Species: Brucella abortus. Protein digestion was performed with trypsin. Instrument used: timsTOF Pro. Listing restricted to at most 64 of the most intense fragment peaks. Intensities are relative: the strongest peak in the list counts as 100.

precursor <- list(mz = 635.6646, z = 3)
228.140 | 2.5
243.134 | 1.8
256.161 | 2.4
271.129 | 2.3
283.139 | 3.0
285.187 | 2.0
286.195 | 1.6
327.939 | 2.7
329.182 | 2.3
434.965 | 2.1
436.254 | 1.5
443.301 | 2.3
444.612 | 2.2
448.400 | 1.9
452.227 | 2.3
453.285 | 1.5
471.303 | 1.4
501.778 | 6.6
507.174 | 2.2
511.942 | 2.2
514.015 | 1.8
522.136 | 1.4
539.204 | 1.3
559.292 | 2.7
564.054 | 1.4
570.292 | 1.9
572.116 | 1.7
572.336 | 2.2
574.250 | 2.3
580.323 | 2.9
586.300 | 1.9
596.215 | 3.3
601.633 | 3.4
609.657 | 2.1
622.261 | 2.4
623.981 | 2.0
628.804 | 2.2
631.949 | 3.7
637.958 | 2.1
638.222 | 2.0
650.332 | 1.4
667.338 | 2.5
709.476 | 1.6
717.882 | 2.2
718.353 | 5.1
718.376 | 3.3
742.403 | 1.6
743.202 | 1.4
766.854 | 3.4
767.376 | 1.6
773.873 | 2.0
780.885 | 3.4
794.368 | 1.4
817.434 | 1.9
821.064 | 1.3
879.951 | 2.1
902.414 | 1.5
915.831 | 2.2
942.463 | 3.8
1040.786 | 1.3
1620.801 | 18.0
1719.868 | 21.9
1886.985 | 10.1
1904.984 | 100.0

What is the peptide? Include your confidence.
GKVSVTSEDGKVEEIEAK (99%)

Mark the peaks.
718.353: y6
817.434: y7
501.778: y9++
559.292: y10++
667.338: y12++
767.376: y14++
1620.801: y15
1719.868: y16
285.187: b3
572.336: b6
452.227: b9++
879.951: b17++
329.182: y3-H2O
453.285: b5-H2O
942.463: b10-H2O
650.332: b13-NH3++
1904.984: prec

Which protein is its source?
Dihydrolipoyl dehydrogenase (lpdA-2, Q57AY0), residues 119 to 136.

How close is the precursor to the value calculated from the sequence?
Calc. m/z 635.6652, error -1.0 ppm.

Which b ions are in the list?
b3, b6, b9 and b17.

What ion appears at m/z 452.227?
The ion at m/z 452.227 is b9++, corresponding to the first 9 residues (GKVSVTSED), charge 2+.